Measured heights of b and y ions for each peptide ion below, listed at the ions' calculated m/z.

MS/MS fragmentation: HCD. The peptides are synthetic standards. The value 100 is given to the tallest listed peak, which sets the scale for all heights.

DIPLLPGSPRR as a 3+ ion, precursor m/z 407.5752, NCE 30
175.119	11	y1
214.640	1	y3++
229.118	6	b2
258.156	1	y4++
286.667	1	y5++
335.193	100	y6++
391.735	68	y7++
428.273	3	y3
448.277	42	y8++
496.804	60	y9++
515.305	1	y4
572.326	4	y5
669.379	36	y6
782.463	4	y7
895.547	2	y8

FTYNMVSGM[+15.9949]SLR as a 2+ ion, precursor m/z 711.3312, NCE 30
175.119	8	y1
249.123	26	b2
288.203	2	y2
375.235	6	y3
383.200	1	y7++
412.187	3	b3
448.720	1	y8++
505.742	1	y9++
522.270	3	y4
526.230	12	b4
579.292	23	y5
587.273	2	y10++
657.270	11	b5
666.324	100	y6
756.339	2	b6
765.392	75	y7
896.433	35	y8
1010.476	40	y9
1173.539	26	y10
1274.587	3	y11

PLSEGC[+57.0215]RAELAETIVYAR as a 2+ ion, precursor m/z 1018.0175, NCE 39
175.119	100	y1
211.144	33	b2
246.156	14	y2
298.176	14	b3
409.219	26	y3
500.729	14	b9++
508.288	15	y4
557.271	10	b10++
592.790	11	b11++
657.311	24	b12++
707.835	20	b13++
722.420	22	y6
804.912	23	y14++
922.499	26	y8
1035.583	30	y9
1164.626	21	y10
1184.573	11	b11
1235.663	29	y11
1313.615	27	b12
1414.663	9	b13

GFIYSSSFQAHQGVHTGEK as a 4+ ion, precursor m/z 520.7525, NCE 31
147.113	18	y1
205.097	40	b2
243.129	4	y7+++
318.181	15	b3
333.177	12	y3
434.225	15	y4
496.749	4	y9++
532.268	12	y10++
533.922	12	y15+++
571.283	18	y5
588.276	9	y16+++
596.297	11	y11++
669.831	25	y12++
713.347	46	y13++
727.373	18	y7
756.863	77	y14++
800.379	100	y15++
855.432	13	y8
881.911	18	y16++
992.491	15	y9
1063.528	11	y10

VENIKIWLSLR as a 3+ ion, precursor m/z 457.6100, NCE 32
175.119	17	y1
188.121	1	y3++
229.118	22	b2
244.663	1	y4++
288.203	6	y2
343.161	8	b3
375.235	35	y3
456.245	4	b4
458.292	28	y7++
488.319	38	y4
514.834	5	y8++
571.856	18	y9++
636.377	26	y10++
674.398	100	y5
697.424	4	b6
787.482	90	y6
883.504	2	b7
915.577	47	y7
1028.661	3	y8

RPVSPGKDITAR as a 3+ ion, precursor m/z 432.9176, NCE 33
175.119	19	y1
230.648	1	y4++
246.156	8	y2
254.161	5	b2
269.161	1	b5++
347.204	38	y3
352.208	7	y6++
353.230	16	b3
361.719	2	b7++
380.719	1	y7++
419.233	27	b8++
429.246	11	y8++
440.262	52	b4
460.288	49	y4
472.762	3	y9++
475.775	3	b9++
522.296	1	y10++
537.314	1	b5
561.817	2	b11++
570.822	3	y11++
575.315	100	y5
594.336	54	b6
703.410	8	y6
722.431	5	b7
760.431	19	y7
837.458	5	b8
857.484	6	y8
944.516	2	y9

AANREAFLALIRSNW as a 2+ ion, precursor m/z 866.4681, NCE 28
205.097	59	y1
413.226	40	b4
472.751	22	b9++
542.268	30	b5
562.273	22	y4
613.305	22	b6
663.886	100	b12++
675.357	31	y5
707.402	33	b13++
760.374	16	b7
764.423	83	b14++
788.441	35	y6
859.478	86	y7
873.458	21	b8
944.495	50	b9
972.562	26	y8
1057.579	50	b10
1119.631	46	y9
1170.663	43	b11
1190.668	49	y10
1319.711	38	y11